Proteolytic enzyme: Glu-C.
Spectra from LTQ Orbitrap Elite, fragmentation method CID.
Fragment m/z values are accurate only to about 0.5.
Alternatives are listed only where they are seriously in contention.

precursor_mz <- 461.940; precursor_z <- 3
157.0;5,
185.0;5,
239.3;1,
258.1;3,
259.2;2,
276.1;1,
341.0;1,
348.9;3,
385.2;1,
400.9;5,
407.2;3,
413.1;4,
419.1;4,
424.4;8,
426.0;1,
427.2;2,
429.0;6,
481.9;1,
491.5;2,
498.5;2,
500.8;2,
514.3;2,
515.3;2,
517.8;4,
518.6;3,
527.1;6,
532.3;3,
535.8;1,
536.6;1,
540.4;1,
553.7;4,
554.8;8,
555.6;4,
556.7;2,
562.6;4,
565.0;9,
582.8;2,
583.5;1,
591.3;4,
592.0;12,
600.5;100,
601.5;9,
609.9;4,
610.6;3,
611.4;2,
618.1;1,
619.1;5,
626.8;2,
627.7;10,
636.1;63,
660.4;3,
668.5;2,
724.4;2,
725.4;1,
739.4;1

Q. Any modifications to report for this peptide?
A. None.

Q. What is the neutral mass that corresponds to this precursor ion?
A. A neutral mass of 1382.798 Da follows from (m/z − 1.00728) × 3.

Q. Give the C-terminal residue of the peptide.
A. E = glutamate.

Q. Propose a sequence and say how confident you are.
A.
* LAAQRALKQKQE (prob. 99%)

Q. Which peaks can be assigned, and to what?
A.
| m/z | ion |
|---|---|
| 157.0 | a2 |
| 185.0 | b2 |
| 258.1 | y2-H2O |
| 500.8 | y8++ |
| 532.3 | y4 |
| 554.8 | b10++ |
| 565.0 | y9++ |
| 600.5 | y10++ |
| 619.1 | b11++ |
| 627.7 | y11-NH3++ |
| 636.1 | y11++ |
| 660.4 | y5 |
| 724.4 | b7 |